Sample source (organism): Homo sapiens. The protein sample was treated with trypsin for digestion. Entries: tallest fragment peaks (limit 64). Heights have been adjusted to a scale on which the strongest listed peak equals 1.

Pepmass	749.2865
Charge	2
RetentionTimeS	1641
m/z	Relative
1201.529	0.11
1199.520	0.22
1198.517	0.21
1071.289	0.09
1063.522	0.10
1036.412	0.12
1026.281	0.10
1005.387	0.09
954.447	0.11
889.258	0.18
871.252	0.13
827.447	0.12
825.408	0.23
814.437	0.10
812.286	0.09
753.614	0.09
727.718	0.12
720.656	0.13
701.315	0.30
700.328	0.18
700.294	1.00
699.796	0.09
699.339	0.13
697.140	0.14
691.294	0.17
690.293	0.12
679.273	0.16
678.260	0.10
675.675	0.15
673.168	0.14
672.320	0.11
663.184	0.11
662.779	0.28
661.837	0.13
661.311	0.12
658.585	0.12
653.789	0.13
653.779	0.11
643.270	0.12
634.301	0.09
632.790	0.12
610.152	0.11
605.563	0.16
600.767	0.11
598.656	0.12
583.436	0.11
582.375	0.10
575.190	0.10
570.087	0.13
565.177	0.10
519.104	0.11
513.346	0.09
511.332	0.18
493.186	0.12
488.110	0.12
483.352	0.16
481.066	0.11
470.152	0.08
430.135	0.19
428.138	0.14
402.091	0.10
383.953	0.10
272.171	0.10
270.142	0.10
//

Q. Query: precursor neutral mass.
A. 1496.558 Da, which is the difference m/z − 1.00728 multiplied by 2.

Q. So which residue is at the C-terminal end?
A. Glycine (G).

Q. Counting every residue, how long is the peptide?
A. Number of residues: 13.

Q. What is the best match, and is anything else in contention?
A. RGIAIAY(+79.97)EDEGS(+79.97)G (99%)

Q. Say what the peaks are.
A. int(Y(+79.97)ED) = 488.11 | b5 = 511.33 | y6-98 = 575.19 | b6 = 582.38 | b12-98^2 = 662.78 | y6 = 673.17 | precursor-98^2 = 700.29 | b7 = 825.41 | y8-98 = 889.26 | b8 = 954.45 | b10 = 1198.52 | b10+i = 1199.52

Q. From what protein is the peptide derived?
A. 2-(3-amino-3-carboxypropyl)histidine synthase subunit 2 (DPH2, Q9BQC3), residues 477 to 489.